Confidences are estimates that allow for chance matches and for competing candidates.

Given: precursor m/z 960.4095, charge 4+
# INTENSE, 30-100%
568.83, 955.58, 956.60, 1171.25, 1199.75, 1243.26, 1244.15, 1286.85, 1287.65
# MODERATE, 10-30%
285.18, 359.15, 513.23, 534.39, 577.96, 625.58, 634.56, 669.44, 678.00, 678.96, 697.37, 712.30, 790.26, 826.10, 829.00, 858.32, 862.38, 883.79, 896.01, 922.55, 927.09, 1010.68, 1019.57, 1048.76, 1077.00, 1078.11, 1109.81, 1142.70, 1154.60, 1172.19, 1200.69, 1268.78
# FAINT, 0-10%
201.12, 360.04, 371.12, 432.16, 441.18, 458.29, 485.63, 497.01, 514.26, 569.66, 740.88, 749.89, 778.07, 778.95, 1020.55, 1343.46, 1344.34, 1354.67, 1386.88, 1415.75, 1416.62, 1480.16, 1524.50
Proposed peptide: RQPMPSPSEGSLSSGGMDQGSDAPARDYDGEDSDSPR
How sure: 0.99
Next best: none found
Modifications: none
Theoretical neutral mass: 3837.6079 Da
Error: +0.3 ppm
Matched intensity: 61%
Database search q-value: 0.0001
Protein match: Serine/threonine-protein kinase MRCK alpha (Cdc42bpa, Q3UU96)
Observed mass: 3837.609 Da
Fragment matches: b(2)+ (285.18); y(3)+ (359.15); y(3)+ 13C (360.04); b(8)++ (441.18); b(4)+ (513.23); b(4)+ 13C (514.26); b(10)++ (534.39); b(11)++ (577.96); b(12)++ (634.56); b(13)++ (678.00); b(6)+ (697.37); b(15)++ (749.89); y(14)++ (790.26); y(15)++ (826.10); y(25)+++ (858.32); y(8)+ (862.38); y(26)+++ (896.01); y(17)++ (927.09); y(18)++ (955.58); b(9)+ or y(19)-H2O++ (1010.68); y(19)++ (1019.57); y(20)++ (1077.00); y(33)+++ (1109.81); y(21)++ (1142.70); b(11)+ (1154.60); y(22)++ (1171.25); y(23)++ (1199.75); y(24)++ (1243.26); y(25)++ (1286.85); y(26)++ (1343.46); b(13)+ (1354.67); y(27)++ (1386.88)

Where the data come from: Sample species: Mus musculus. Sample conditions: strain: Swiss; material: brain synaptic membrane fraction; time: postnatal day 15; extract: immunoprecipitation, on-bead tryptic digest. Digestion enzyme: trypsin. Spectra were recorded on Orbitrap Fusion Lumos using HCD fragmentation. MS2 resolution: low (0.5 m/z tolerance).